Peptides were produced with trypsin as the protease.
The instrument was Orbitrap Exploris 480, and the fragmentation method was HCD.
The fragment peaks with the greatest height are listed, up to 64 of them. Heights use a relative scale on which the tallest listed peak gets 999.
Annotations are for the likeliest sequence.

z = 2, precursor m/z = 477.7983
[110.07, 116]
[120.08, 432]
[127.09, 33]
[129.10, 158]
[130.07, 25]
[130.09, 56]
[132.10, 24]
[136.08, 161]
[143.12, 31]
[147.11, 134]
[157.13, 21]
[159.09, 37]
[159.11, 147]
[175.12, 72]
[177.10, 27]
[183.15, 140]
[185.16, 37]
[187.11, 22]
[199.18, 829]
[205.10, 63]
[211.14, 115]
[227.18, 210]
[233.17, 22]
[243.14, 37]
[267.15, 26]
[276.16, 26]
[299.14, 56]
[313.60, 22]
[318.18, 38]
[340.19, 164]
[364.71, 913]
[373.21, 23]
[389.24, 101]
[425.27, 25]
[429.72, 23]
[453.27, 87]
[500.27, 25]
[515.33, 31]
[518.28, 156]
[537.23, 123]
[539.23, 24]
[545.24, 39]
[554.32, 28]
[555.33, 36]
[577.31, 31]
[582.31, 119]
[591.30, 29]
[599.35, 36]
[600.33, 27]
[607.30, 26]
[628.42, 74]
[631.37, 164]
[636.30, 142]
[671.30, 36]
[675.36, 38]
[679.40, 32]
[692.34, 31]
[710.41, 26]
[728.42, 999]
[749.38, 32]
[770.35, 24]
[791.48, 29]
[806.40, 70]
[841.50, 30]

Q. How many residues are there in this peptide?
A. 8 residues.

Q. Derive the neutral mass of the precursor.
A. A neutral mass of 953.582 Da follows from (m/z − 1.00728) × 2.

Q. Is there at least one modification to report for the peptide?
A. Modifications to report: none.

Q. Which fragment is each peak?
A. {"y6": 728.42, "y6 2+": 364.71, "a2": 199.18, "b2": 227.18, "internal PLE": 340.19, "y5": 631.37, "y1-H2O": 129.10, "y4": 518.28, "internal LP-CO": 183.15, "y1": 147.11, "internal PLELE": 582.31, "internal LP": 211.14, "y3": 389.24, "internal LPLE": 453.27, "y1-NH3": 130.09, "internal LE": 243.14, "y7": 841.50, "y6-H2O": 710.41, "y2": 276.16}

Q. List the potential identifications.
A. LLPLELEK
Confidence in the match: 99%
Probably mixed in: FGLVC(+45.99)VNR, 2+, precursor 477.24. Ions: y1 175.12, b2 205.10, b3 318.18, y4 537.23, y5 636.30, y6 749.38, y7 806.40